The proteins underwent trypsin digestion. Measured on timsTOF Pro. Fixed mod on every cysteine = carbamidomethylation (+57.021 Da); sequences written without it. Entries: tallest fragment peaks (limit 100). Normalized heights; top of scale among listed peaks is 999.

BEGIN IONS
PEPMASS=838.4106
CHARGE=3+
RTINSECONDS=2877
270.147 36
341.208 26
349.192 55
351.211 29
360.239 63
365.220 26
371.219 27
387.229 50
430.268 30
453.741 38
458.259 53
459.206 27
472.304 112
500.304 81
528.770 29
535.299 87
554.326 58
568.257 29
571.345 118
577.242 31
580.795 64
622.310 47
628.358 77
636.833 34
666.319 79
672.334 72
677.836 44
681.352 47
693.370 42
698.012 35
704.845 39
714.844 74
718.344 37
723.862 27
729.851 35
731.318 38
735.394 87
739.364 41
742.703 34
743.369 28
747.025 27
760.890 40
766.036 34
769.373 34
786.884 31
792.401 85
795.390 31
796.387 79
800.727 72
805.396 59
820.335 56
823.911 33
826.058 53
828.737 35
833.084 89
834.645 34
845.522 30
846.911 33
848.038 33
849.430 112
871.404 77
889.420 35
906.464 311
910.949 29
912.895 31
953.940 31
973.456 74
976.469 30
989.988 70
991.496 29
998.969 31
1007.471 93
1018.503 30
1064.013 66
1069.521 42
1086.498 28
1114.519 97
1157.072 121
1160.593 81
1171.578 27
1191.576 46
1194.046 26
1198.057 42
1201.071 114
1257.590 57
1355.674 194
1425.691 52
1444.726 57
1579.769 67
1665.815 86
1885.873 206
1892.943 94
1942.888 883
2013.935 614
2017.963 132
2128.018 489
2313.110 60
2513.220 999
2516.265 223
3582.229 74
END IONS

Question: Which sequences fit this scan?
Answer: {"ISSVLAGGSCRAPSTYGGGLSVSSSR": "99%"}

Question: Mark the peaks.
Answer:
270.147 → b3-H2O
387.229 → b4
453.741 → y10++
500.304 → b5
571.345 → b6
622.310 → y6
628.358 → b7
672.334 → b14++
677.836 → y14++
704.845 → y15-NH3++
735.394 → y7
742.703 → y23+++
795.390 → b16-H2O++
823.911 → b17-H2O++
849.430 → y9
871.404 → y17++
889.420 → y10-NH3
906.464 → y10
989.988 → b21++
998.969 → y21-NH3++
1007.471 → y21++
1064.013 → y22++
1069.521 → y11
1157.072 → y24++
1191.576 → y25-H2O++
1257.590 → y13
1425.691 → y15
1444.726 → b15
1885.873 → y19
1942.888 → y20
2013.935 → y21
2313.110 → y24
2513.220 → precursor